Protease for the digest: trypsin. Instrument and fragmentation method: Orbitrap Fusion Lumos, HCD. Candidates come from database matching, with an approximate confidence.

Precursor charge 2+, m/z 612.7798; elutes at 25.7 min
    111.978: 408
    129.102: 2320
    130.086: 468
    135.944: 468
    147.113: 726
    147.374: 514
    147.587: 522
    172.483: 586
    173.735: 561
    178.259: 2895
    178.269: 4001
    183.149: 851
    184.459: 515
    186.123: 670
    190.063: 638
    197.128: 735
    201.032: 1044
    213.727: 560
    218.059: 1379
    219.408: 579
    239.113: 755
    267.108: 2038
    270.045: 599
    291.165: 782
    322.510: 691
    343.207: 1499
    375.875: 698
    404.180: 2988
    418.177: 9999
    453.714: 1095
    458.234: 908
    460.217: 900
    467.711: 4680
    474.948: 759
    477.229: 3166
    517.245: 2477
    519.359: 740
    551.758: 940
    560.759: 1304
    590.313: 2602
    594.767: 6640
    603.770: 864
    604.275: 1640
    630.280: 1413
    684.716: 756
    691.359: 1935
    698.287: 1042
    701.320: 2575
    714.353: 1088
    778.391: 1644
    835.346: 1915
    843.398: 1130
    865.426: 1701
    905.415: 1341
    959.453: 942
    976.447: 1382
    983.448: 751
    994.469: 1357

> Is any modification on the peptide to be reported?
No modification to report.

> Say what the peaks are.
y1-H2O 129.102
y1-NH3 130.086
y1 147.113
y3 291.165
y5 477.229
y6 590.313
prec-H2O++ 603.770
y7 691.359
y8 778.391
y9 865.426
y10-H2O 976.447
y10 994.469

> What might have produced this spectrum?
TEESSTLGEGSK (0.99)

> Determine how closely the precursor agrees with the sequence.
Expected m/z 612.7831; deviation -5.5 ppm.